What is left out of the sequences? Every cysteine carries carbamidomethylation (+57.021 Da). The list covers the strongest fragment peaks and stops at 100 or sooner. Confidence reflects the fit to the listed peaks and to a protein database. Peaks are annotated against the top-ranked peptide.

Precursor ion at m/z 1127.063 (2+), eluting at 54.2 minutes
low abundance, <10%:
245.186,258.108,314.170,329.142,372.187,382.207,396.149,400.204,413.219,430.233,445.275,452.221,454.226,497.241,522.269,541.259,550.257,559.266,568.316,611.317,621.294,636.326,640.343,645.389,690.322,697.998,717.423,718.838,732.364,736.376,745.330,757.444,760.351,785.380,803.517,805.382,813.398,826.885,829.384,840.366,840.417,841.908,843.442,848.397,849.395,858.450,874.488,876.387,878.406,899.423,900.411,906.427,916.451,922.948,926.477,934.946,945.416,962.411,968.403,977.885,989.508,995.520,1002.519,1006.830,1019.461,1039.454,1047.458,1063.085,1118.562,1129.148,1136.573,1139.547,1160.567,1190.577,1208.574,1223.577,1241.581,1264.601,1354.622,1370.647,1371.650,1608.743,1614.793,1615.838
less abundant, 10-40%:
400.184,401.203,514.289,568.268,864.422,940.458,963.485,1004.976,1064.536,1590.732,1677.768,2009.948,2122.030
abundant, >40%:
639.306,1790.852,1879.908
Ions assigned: 245.186 = y2 +LL, 645.389 = y6, 874.488 = y9 +ASA, 989.508 = y10 +D, 1118.562 = y11 +E, 1614.793 = y16, 329.142 = b4, 400.184 = b5 +A, 497.241 = b6 +P, 568.268 = b7 +A, 639.306 = b8 +A, 736.376 = b9 +P, 864.422 = b10 +Q, 963.485 = b11 +V, 1064.536 = b12 +T, 1264.601 = b14 +AE, 1608.743 = b18, 1879.908 = b21 +SLA, 2122.030 = b23 +EL, 550.257 = b7-H2O, 621.294 = b8-H2O, 1590.732 = b18-H2O, 1677.768 = b19-H2O, 1790.852 = b20-H2O, 372.187 = a5, 611.317 = a8, 258.108 = AGE internal, 314.170 = LAE internal, 401.203 = VTAE internal
Putative peptide: AAGEAPAAPQVTAEDASASLAELL
Assignment confidence: very high, 99%
Calculated mass: 2252.1172 Da
Matched intensity: 57%
Cleavages seen: 16 of 23
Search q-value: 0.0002
Source protein: DNA-directed RNA polymerase subunit beta' (rpoC, P0A8T8)
Location: 1374-1397
Neutral mass: 2252.111 Da
Peptide ends: one end was not made by the enzyme
Residues whose order the peaks leave open: A1-E4, A16-A18, S19-A21

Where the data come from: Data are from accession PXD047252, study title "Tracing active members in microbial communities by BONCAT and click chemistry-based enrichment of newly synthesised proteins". The study's record names Saccharomyces cerevisiae and Escherichia coli str. K-12 substr. W3110. The study develops a workflow to enrich newly synthesised proteins labelled by BONCAT (azidohomoalanine) using click chemistry and streptavidin affinity capture for metaproteomics. It was tested on a mixture of AHA-labelled E. coli shifted from glucose to lactose and unlabelled yeast. It was then applied to a laboratory biogas reactor community shifted from glucose to ethanol. Digestion of the proteins employed trypsin. Instrument for these spectra: Bruker Daltonics timsTOF series.